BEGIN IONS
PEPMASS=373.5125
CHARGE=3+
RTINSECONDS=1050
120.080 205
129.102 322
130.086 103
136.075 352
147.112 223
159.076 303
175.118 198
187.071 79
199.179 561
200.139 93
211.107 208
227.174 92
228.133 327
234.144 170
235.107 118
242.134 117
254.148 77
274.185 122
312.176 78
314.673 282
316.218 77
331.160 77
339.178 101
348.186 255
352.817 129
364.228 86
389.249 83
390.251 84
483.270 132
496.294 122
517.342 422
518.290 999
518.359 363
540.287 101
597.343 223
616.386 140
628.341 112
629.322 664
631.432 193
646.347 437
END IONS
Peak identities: 175.118 (y1); 312.176 (y2); 496.294 (y4); 597.343 (y5); 187.071 (b2); 159.076 (a2); 136.075 (imm(Y))
First choice: DADGYTALHR
Match confidence: firm
Molecular formula: C47H71N15O17
Precursor mass error: +0.4 ppm
Bond coverage: 5 of 9
Residues whose order the peaks leave open: D1-A2, D3-Y5, A7-L8

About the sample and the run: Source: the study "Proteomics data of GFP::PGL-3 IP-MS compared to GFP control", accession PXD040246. Sampled organism(s): Caenorhabditis elegans. Experimental condition: material: embryos; treatment: heat stress (26 °C); extract: GFP-Trap immunoprecipitation. The proteins were cleaved with trypsin. Acquisition details: instrument Orbitrap Exploris 480, fragmentation HCD.